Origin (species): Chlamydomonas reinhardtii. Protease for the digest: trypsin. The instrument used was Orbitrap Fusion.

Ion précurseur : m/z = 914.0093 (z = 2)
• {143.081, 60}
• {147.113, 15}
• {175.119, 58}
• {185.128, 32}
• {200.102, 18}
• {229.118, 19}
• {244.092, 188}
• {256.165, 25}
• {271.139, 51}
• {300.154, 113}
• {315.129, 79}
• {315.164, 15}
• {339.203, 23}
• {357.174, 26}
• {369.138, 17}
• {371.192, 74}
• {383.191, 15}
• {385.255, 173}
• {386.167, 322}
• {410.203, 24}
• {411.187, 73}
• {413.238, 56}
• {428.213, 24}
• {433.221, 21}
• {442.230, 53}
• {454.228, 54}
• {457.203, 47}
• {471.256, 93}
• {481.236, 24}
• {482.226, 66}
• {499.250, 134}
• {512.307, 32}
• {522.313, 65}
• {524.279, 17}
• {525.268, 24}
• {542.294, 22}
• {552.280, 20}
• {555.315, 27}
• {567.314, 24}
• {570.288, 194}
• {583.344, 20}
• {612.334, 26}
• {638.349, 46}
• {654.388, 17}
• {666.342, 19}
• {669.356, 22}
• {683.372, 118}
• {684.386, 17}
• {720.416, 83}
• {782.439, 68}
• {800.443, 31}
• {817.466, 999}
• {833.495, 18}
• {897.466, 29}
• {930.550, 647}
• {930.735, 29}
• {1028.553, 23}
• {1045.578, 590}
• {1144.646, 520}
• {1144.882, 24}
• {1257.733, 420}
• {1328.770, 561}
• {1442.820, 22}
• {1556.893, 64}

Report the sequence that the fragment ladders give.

The 2+ precursor ion, m/z 914.0093, has neutral mass 1826.004 Da.

y ions read from the C-terminal end; the starting point is water plus a proton (19.018):
y1 175.119: +156.101 = R
y3 385.255: +210.136 = a gap consistent with L/I + P
y4 522.313: +137.058 = H
y6 720.416: +198.103 = a gap consistent with P + T
y7 817.466: +97.050 = P
y8 930.550: +113.084 = L/I
y9 1045.578: +115.028 = D
y10 1144.646: +99.068 = V
y11 1257.733: +113.087 = L/I
y12 1328.770: +71.037 = A
What is left from the last y ion to MH+: 498.24 = an unresolved gap

Beginning at a proton (1.007), read the b ions from the N-terminus:
b2 143.081: +142.074 = tentatively A + A
b3 271.139: +128.058 = Q
b4 386.167: +115.028 = D
b5 499.250: +113.083 = L/I
b6 570.288: +71.038 = A
b7 683.372: +113.084 = L/I
b8 782.439: +99.067 = V
b9 897.466: +115.027 = D

Sequence with mass gaps: <142.074>QDLALVDLP<198.103>H<210.136>R. L = Leu or Ile.

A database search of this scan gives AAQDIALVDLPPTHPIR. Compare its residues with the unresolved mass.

142.074: AA, 142.074 by calculation
198.103: PT, 198.100 by calculation
210.136: PI, 210.137 by calculation
Total: 1826.005 Da calculated, 1826.004 Da from the precursor.

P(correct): 99%
What each peak is: 143.08: b2+; 175.12: y1+; 185.13: internal-IA; 200.10: internal-AQ; 229.12: internal-DI; 244.09: internal-QD; 271.14: b3+; 300.15: internal-DIA; 315.13: internal-AQD; 357.17: internal-QDI; 369.14: b4-NH3+; 385.26: y3+; 386.17: b4+; 413.24: internal-DIAL; 428.21: internal-AQDI; 433.22: internal-PPTH; 471.26: a5+; 481.24: b5-H2O+; 482.23: b5-NH3+; 499.25: b5+; 522.31: y4+; 542.29: a6+; 552.28: b6-H2O+; 570.29: b6+; 666.34: b7-NH3+; 683.37: b7+; 720.42: y6+; 782.44: b8+; 800.44: y7-NH3+; 817.47: y7+; 897.47: b9+; 930.55: y8+; 1028.55: y9-NH3+; 1045.58: y9+; 1144.65: y10+; 1257.73: y11+; 1328.77: y12+